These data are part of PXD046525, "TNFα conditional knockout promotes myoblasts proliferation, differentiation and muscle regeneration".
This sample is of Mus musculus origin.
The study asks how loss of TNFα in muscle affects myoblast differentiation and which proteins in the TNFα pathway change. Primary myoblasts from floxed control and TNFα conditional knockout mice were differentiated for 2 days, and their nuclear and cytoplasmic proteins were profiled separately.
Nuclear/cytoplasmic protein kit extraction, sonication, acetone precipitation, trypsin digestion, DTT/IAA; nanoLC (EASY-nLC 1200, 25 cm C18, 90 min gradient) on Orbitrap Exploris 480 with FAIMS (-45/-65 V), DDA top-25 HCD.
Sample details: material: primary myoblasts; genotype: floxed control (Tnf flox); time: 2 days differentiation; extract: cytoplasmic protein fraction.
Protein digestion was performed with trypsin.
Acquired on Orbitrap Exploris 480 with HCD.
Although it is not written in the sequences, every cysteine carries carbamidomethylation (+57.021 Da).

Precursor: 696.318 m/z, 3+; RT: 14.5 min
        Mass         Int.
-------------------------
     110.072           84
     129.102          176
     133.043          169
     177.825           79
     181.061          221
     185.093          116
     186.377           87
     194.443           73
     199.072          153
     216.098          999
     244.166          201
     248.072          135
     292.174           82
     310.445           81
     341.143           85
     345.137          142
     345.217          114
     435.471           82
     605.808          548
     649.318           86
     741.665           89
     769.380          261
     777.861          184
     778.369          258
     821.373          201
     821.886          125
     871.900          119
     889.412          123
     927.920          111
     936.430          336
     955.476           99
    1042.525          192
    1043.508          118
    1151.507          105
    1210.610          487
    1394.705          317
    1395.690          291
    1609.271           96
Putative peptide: SQETSCPSPASSVASHETPK
Chance of being right: 99%
Molecular formula: C84H135N25O35S
Backbone bonds with an ion: 12 of 19
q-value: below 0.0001
Protein: Synergin gamma (Synrg, Q5SV85)
Protein's organism: Mus musculus
Precursor neutral mass: 2085.932 Da
Explained peaks: imm. H 110.072, y(1)-H2O 129.102, imm. C(cam) 133.043, internal PS 185.093, b(2)-NH3 199.072, b(2) 216.098, y(2) 244.166, internal SC 248.072, b(3) 345.137, y(3) 345.217, y(12)^2 605.808, y(13)^2 649.318, y(7) 769.380, y(15)^2 777.861, y(15)^2 13C 778.369, y(16)^2 821.373, y(17)^2 871.900, y(18)-NH3^2 927.920, y(18)^2 936.430, y(9) 955.476, y(10) 1042.525, y(12) 1210.610, y(14) 1394.705